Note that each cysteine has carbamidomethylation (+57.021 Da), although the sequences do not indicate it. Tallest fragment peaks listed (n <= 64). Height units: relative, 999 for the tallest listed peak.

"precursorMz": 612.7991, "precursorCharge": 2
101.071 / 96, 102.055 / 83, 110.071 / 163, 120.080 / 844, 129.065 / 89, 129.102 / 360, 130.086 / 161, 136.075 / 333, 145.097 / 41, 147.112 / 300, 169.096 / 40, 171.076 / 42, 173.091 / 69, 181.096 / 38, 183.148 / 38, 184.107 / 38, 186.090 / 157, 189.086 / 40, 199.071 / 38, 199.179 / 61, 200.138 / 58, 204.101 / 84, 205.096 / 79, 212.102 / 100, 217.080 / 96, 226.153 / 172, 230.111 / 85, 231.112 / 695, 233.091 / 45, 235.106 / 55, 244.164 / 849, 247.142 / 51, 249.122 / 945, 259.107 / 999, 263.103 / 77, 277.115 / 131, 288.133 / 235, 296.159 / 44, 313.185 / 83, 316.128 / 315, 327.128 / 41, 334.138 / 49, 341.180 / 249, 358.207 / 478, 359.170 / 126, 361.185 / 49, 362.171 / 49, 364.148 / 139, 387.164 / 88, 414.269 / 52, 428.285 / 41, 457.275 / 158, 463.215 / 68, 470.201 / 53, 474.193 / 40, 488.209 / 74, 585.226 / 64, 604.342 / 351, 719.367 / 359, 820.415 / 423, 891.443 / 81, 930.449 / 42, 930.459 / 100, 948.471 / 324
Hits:
1. EFGATDFVNPK - 99%
Calculated mass: 1223.5823 Da | Intensity explained: 78% | Neutral mass: 1223.584 Da
Ion assignments: y1 at 147.112, y2 at 244.164, y3 at 358.207, y4 at 457.275, y5 at 604.342, y6 at 719.367, y7 at 820.415, y8 at 891.443, y9 at 948.471, b2 at 277.115, b3 at 334.138, y1-H2O at 129.102, y1-NH3 at 130.086, y2-H2O at 226.153, y3-NH3 at 341.180, y9-H2O at 930.459, b2-H2O at 259.107, b3-H2O at 316.128, b4-H2O at 387.164, b5-H2O at 488.209, a1 at 102.055, a2 at 249.122, int GA-CO at 101.071, int GA at 129.065, int AT-CO at 145.097, int AT at 173.091, int NP-CO at 184.107, int TD-CO at 189.086, int TD-H2O at 199.071, int FG at 205.096, int NP at 212.102, int TD at 217.080, int GAT at 230.111, int DF-CO at 235.106, int FV at 247.142, int DF at 263.103, int FVN at 361.185, int DFV at 362.171, int TDF at 364.148, int TDFV at 463.215, imm F at 120.080

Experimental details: The digestion used trypsin. Note that the instrument was Q Exactive. The software merged each recognised isotope cluster into one peak at charge 1.